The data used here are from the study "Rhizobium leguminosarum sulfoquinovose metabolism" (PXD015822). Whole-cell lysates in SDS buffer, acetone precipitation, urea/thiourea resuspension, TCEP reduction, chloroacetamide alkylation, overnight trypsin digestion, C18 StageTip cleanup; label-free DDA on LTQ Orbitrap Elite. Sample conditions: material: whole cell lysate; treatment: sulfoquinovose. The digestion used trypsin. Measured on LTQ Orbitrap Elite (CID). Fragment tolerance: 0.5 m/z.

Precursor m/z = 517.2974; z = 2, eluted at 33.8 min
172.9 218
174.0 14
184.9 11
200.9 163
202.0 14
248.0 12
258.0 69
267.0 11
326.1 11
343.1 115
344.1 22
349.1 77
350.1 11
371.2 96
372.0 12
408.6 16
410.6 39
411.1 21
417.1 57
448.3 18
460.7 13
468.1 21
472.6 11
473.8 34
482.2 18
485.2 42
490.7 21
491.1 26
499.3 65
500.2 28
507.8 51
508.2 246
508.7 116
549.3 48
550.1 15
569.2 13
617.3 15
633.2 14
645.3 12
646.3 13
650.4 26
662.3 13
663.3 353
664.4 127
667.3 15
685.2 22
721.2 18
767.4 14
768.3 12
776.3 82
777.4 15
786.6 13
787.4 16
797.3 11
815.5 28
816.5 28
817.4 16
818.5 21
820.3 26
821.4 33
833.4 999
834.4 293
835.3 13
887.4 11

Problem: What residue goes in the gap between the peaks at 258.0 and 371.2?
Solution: The interval measures 113.2 and matches leucine or isoleucine (L/I), residue mass 113.1.

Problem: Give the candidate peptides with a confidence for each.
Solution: SLGINTVTTK, almost certain, 99%

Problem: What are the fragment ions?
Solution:
a2	172.9
b2	200.9
b3	258.0
a4	343.1
y3	349.1
y3 isotope	350.1
b4	371.2
y8++	417.1
b5-NH3	468.1
y9++	473.8
b5	485.2
parent-H2O++	508.2
y5	549.3
y5 isotope	550.1
y6	663.3
y6 isotope	664.4
b7	685.2
y7	776.3
y7 isotope	777.4
y8-H2O	815.5
y8	833.4
y8 isotope	834.4

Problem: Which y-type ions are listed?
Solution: y3, y5, y6, y7, y8 and y9.

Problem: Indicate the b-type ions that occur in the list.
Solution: b2, b3, b4, b5 and b7.

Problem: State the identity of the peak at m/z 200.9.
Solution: m/z 200.9 = b2; the first 2 residues (SL), charge 1+.